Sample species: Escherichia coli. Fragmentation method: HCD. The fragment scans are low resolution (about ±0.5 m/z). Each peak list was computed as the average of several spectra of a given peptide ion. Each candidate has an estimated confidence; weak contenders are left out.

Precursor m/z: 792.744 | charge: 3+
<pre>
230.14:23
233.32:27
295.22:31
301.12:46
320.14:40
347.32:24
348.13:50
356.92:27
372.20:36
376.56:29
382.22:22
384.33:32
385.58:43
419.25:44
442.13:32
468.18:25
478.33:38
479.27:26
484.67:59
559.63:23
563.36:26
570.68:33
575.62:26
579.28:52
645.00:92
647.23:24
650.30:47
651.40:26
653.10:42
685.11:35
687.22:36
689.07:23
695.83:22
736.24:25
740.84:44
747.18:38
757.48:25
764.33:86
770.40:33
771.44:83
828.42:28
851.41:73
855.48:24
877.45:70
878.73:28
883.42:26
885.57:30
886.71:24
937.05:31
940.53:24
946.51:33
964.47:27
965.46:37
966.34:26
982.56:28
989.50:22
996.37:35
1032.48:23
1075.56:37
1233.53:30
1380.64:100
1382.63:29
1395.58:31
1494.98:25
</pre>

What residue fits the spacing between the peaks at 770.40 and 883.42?
Subtraction gives 113.02, which matches the residue mass of leucine or isoleucine (L/I) (113.08).

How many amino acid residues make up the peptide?
It contains 23 residues.

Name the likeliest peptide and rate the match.
APKPGAEL(+6)LLGDDESINATMTAR
Estimated confidence: high, 99%

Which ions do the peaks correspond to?
1380.64 -> y13, 764.33 -> y7, 877.45 -> y8, 579.28 -> y5, 650.30 -> y6, 478.33 -> y4, 747.18 -> y14++, 770.40 -> b8, 964.47 -> y9, 883.42 -> b9, 347.32 -> y3

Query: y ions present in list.
y3, y4, y5, y6, y7, y8, y9, y13 and y14.